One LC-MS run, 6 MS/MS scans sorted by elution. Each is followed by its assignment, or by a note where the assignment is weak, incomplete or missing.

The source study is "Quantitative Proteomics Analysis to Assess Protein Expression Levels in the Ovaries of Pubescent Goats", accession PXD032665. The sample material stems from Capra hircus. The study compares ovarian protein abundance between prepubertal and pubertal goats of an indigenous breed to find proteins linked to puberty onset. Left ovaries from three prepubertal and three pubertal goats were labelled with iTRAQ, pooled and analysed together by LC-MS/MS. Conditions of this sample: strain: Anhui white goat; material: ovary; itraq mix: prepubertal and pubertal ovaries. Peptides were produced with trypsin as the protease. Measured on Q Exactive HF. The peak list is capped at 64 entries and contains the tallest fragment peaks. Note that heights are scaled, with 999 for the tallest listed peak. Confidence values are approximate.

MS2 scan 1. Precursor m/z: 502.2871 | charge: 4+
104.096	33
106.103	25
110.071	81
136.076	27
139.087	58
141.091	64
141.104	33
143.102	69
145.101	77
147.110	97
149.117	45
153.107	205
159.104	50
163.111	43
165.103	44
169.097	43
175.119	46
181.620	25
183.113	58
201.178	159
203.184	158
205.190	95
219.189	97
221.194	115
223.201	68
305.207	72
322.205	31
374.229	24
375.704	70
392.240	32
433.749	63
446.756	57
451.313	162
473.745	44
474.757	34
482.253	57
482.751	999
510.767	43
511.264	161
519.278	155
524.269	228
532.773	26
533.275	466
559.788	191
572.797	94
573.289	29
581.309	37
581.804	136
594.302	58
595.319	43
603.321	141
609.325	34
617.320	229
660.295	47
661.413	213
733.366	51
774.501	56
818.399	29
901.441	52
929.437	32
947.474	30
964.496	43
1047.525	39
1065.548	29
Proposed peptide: unknown
Measured neutral mass: 2005.119 Da

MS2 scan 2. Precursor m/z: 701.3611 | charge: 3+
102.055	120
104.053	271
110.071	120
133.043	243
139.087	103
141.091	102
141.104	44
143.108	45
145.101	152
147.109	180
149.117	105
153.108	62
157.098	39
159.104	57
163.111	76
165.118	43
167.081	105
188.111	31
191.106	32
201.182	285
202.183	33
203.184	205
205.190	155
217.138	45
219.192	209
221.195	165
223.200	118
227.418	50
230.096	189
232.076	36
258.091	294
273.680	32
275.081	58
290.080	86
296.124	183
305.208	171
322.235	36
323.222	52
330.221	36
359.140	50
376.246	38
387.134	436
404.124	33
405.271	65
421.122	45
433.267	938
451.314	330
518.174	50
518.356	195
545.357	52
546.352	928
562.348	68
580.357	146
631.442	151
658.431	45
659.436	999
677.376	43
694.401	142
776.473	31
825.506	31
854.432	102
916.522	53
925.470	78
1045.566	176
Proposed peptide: (itraq8)-QLLPC(cam)EMAC(cam)NEK(itraq8) via the M+1 peak
ID confidence: secure
Modified residues: an iTRAQ 8-plex tag on the N-terminus, carbamidomethylation on C5, carbamidomethylation on C9 and an iTRAQ 8-plex tag on K12
Elemental formula: C74[13C]14H149N23[15N]2O27S3
Measured neutral mass: 2101.061 Da (M+1 peak)
Assignments: immonium E = 102.055, immonium M = 104.053, immonium C(cam) = 133.043, int(PC(cam)-CO) = 230.096, int(AC(cam)) = 232.076, int(PC(cam)) = 258.091, int(C(cam)N) = 275.081, int(C(cam)E) = 290.080, tag ion = 305.208, int(PC(cam)E) = 387.134, int(C(cam)NE) = 404.124, a1 = 405.271, int(C(cam)EM) = 421.122, b1 = 433.267, y1 = 451.314, int(PC(cam)EM) = 518.174, a2 = 518.356, b2 = 546.352, y2-H2O = 562.348, y2 = 580.357, a3 = 631.442, b3 = 659.436, y3-NH3 = 677.376, y3 = 694.401, y4 = 854.432, b5 = 916.522, y5 = 925.470, b6 = 1045.566

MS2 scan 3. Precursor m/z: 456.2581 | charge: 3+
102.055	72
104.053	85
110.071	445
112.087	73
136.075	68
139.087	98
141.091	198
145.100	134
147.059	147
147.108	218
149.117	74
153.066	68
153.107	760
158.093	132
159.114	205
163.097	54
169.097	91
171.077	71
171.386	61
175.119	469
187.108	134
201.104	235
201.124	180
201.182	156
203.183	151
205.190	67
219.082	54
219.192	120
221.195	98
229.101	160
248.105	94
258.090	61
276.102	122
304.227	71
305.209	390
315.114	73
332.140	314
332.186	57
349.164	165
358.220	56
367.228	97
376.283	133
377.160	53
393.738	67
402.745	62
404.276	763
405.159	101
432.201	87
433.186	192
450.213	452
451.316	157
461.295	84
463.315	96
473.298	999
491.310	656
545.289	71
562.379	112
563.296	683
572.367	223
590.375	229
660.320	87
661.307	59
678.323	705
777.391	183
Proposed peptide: (itraq8)-VSVVDLTC(pam)R
ID confidence: probable
Modified residues: an iTRAQ 8-plex tag on the N-terminus and propionamide on C8
Elemental formula: C51[13C]7H103N16[15N]O18S
Precursor error: -5.0 ppm
Measured neutral mass: 1365.752 Da
Assignments: immonium R-NH3 = 112.087, y1-NH3 = 158.093, int(SV-CO) = 159.114, int(SV-H2O) = 169.097, y1 = 175.119, int(SV) = 187.108, int(TC(pam)-CO) = 248.105, int(TC(pam)-H2O) = 258.090, int(TC(pam)) = 276.102, y2-NH3 = 332.140, y2 = 349.164, a1 = 376.283, b1 = 404.276, y3-H2O = 432.201, y3-NH3 = 433.186, y3 = 450.213, a2 = 463.315, b2-H2O = 473.298, b2 = 491.310, y4-H2O = 545.289, y4 = 563.296, b3-H2O = 572.367, b3 = 590.375, y5 = 678.323, y6 = 777.391

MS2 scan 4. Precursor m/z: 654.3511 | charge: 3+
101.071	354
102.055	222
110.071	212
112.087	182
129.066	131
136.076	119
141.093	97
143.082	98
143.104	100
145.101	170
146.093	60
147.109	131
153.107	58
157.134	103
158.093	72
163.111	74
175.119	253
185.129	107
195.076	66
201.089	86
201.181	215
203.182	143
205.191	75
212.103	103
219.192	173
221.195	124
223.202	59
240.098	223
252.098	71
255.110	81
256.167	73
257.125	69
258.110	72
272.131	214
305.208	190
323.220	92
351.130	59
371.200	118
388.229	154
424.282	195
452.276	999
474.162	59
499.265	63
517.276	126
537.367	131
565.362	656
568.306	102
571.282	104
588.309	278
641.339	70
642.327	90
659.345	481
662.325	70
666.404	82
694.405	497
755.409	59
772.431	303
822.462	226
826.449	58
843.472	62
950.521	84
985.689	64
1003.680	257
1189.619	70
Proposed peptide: (itraq8)-FLEQQN(-nh3)AALAAEVNR
ID confidence: favoured
Measured neutral mass: 1960.031 Da
Assignments: immonium Q = 101.071, immonium E = 102.055, immonium R-NH3 = 112.087, int(AA) = 143.082, int(AL-CO) = 157.134, y1-NH3 = 158.093, y1 = 175.119, int(AL) = 185.129, int(AE) = 201.089, int(N(-nh3)AA) = 240.098, int(AAL) = 256.167, int(QQ) = 257.125, int(EQ) = 258.110, y2-NH3 = 272.131, y3-NH3 = 371.200, y3 = 388.229, a1 = 424.282, b1 = 452.276, y4-H2O = 499.265, y4 = 517.276, a2 = 537.367, b2 = 565.362, y5-NH3 = 571.282, y5 = 588.309, y6-H2O = 641.339, y6-NH3 = 642.327, y6 = 659.345, a3 = 666.404, b3 = 694.405, y7-NH3 = 755.409, y7 = 772.431, b4 = 822.462, y8-NH3 = 826.449, y8 = 843.472, b5 = 950.521, b8 = 1189.619

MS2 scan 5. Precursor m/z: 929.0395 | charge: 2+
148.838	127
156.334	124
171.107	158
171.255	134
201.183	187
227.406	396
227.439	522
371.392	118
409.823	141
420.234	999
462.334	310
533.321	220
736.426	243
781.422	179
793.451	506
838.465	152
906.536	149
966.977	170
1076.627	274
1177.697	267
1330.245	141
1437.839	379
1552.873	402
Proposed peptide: (itraq8)-DIFTGLIGPM(cam)K(itraq8)
ID confidence: favoured
Measured neutral mass: 1856.064 Da
Assignments: b1 = 420.234, b2 = 533.321, y3 = 736.426, y4 = 793.451, b5 = 838.465, y5 = 906.536, y7 = 1076.627, y8 = 1177.697, y10 = 1437.839

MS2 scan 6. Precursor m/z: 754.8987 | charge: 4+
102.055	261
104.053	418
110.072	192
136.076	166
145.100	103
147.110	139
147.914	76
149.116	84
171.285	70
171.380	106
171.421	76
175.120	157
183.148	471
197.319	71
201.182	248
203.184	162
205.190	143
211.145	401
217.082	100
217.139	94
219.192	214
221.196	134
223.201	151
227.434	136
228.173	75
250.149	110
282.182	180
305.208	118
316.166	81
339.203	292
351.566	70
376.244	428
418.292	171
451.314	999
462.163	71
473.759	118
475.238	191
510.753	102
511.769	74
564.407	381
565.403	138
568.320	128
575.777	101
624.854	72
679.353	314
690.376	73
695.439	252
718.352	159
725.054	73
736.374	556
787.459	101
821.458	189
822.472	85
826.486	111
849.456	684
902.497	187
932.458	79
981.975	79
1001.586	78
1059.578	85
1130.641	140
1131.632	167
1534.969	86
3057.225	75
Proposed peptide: (itraq8)-ATSN(deam)GLPLAPLQTFTDEEMMIK(itraq8)
ID confidence: probable
Modified residues: an iTRAQ 8-plex tag on the N-terminus, deamidation on N4 and an iTRAQ 8-plex tag on K22
Elemental formula: C119[13C]14H218N30[15N]2O42S2
Precursor error: -3.4 ppm
Measured neutral mass: 3015.566 Da
Assignments: immonium E = 102.055, immonium M = 104.053, int(PLA) = 282.182, tag ion = 305.208, int(PLQ) = 339.203, b1 = 376.244, y1 = 451.314, y2 = 564.407, b4 = 679.353, y3 = 695.439, b5-H2O = 718.352, b5 = 736.374, a6 = 821.458, y4 = 826.486, b6 = 849.456, b8 = 1059.578, b9 = 1130.641